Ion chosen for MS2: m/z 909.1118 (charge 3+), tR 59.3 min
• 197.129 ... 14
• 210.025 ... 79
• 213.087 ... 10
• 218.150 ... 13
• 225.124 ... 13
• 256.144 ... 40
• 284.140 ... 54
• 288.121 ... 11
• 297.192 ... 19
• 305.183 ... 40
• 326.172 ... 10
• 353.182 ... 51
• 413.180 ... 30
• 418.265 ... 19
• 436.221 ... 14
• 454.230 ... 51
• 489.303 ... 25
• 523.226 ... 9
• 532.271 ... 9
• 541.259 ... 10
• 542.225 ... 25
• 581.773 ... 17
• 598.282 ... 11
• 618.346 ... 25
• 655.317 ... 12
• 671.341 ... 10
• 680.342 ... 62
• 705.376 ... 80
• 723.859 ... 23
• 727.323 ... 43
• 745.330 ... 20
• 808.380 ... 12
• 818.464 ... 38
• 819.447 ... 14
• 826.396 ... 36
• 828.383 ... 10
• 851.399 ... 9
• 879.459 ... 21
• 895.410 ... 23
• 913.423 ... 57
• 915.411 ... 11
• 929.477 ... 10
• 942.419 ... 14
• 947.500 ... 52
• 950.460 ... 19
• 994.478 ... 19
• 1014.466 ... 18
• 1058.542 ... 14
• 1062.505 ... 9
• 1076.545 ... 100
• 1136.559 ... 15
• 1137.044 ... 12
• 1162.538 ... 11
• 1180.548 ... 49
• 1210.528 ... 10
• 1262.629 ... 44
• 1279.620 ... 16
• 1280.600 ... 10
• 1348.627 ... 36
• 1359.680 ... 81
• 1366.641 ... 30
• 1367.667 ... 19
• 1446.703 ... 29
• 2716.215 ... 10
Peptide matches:
1) ELQTPAKEN[Ammonia-loss]GEVSPWEELSEALSAK (moderate, 75%)
2) another sequence or form (very low, 25%)
Neutral mass: 2724.314 Da
Assigned peaks: y2+ = 218.150, y3+ = 305.183, y4+ = 418.265, y5+ = 489.303, y6+ = 618.346, y7+ = 705.376, y8+ = 818.464, y9+ = 947.500, y10+ = 1076.545, y11+ = 1262.629, y12+ = 1359.680, y12++ = 680.342, y13+ = 1446.703, y13++ = 723.859, b9+ = 994.478, b11+ = 1180.548, b12+ = 1279.620, b13+ = 1366.641, y10-H2O+ = 1058.542, y12-H2O++ = 671.341, b2-H2O+ = 225.124, b3-H2O+ = 353.182, b4-H2O+ = 454.230, b8-H2O+ = 879.459, b11-H2O+ = 1162.538, b11-H2O++ = 581.773, b13-H2O+ = 1348.627, int(PW-CO) = 256.144, int(PW) = 284.140, int(SEA) = 288.121, int(PAK) = 297.192, int(PWE) = 413.180, int(PWEE) = 542.225

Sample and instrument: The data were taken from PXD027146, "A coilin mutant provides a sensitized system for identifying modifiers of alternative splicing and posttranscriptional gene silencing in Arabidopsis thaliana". The sample under study is from Arabidopsis thaliana. Recorded for this sample: strain: Col-0; material: seedlings; time: 2 weeks old. Peptides were produced with trypsin as the protease. The fragmentation method was HCD, and the measurements were made on Q Exactive.